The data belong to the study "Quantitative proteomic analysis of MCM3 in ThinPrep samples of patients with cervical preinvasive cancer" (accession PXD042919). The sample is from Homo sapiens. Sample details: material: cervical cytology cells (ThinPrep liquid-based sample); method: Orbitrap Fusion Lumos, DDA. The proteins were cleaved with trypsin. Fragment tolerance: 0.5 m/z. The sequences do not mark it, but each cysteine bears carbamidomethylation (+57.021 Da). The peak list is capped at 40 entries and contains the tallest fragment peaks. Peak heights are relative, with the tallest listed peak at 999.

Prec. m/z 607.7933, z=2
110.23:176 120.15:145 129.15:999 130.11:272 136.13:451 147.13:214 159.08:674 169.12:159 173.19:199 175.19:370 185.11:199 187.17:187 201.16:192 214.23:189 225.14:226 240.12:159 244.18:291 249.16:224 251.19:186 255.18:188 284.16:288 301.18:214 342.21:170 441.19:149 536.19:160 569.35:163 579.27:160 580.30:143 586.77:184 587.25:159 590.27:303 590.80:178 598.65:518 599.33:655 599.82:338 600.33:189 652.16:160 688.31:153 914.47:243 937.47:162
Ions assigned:
110.23,imm. H
255.18,y2
284.16,b2-NH3
301.18,b2
342.21,y3
441.19,y4
569.35,y5
598.65,prec-H2O^2
914.47,y8
First choice: WNTEDKVSHV
Confidence in the match: firm
Molecular formula: C53H79N15O18
Precursor mass error: -0.6 ppm
Share of listed intensity explained: 20%
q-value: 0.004
Termini: one end was not made by the enzyme